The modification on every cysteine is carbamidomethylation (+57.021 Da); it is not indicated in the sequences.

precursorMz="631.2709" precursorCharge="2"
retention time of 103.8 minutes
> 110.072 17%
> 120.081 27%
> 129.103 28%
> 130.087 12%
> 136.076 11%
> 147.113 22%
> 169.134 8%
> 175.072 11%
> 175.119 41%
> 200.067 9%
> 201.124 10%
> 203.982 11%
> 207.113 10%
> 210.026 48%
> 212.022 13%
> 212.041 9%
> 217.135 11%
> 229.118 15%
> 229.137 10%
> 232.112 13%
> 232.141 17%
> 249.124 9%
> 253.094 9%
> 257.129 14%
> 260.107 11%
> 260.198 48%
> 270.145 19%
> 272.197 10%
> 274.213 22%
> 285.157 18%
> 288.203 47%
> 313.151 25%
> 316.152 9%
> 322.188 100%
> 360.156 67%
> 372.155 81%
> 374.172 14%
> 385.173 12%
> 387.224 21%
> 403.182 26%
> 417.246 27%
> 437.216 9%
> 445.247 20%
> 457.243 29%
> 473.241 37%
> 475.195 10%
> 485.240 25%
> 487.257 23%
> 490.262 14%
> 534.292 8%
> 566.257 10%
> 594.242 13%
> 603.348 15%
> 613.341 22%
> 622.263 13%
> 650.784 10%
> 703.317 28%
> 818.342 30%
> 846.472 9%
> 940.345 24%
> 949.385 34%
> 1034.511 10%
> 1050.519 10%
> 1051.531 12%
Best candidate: [Formyl]-NGLMDHEDFR
Probability: 0.85
Calculated monoisotopic mass: 1260.5193 Da
Explained intensity: 29%
Bonds covered: 8 of 9
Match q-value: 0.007
From protein: Alpha-actinin-2 (ACTN2, P35609)
Protein's organism: Homo sapiens
Residues whose order the peaks leave open: N1-G2
Peak labels:
> 110.072 17% [H immonium]
> 120.081 27% [F immonium]
> 129.103 28% [?]
> 130.087 12% [?]
> 136.076 11% [?]
> 147.113 22% [?]
> 169.134 8% [?]
> 175.072 11% [?]
> 175.119 41% [y1]
> 200.067 9% [b2]
> 201.124 10% [?]
> 203.982 11% [?]
> 207.113 10% [?]
> 210.026 48% [?]
> 212.022 13% [?]
> 212.041 9% [?]
> 217.135 11% [?]
> 229.118 15% [?]
> 229.137 10% [?]
> 232.112 13% [?]
> 232.141 17% [?]
> 249.124 9% [?]
> 253.094 9% [?]
> 257.129 14% [?]
> 260.107 11% [?]
> 260.198 48% [?]
> 270.145 19% [?]
> 272.197 10% [?]
> 274.213 22% [?]
> 285.157 18% [a3]
> 288.203 47% [?]
> 313.151 25% [b3]
> 316.152 9% [?]
> 322.188 100% [y2]
> 360.156 67% [?]
> 372.155 81% [?]
> 374.172 14% [?]
> 385.173 12% [?]
> 387.224 21% [?]
> 403.182 26% [?]
> 417.246 27% [?]
> 437.216 9% [y3]
> 445.247 20% [?]
> 457.243 29% [?]
> 473.241 37% [?]
> 475.195 10% [y7^2+]
> 485.240 25% [?]
> 487.257 23% [?]
> 490.262 14% [?]
> 534.292 8% [?]
> 566.257 10% [y4]
> 594.242 13% [?]
> 603.348 15% [?]
> 613.341 22% [?]
> 622.263 13% [prec-H2O^2+]
> 650.784 10% [?]
> 703.317 28% [y5]
> 818.342 30% [y6]
> 846.472 9% [?]
> 940.345 24% [b8]
> 949.385 34% [y7]
> 1034.511 10% [?]
> 1050.519 10% [?]
> 1051.531 12% [?]

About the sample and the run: Taxon: Homo sapiens. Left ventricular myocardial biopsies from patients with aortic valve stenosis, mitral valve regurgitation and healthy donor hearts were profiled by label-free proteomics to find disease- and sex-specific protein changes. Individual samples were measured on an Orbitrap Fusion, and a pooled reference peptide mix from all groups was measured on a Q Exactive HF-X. Digestion protease: trypsin. Fragmented using HCD.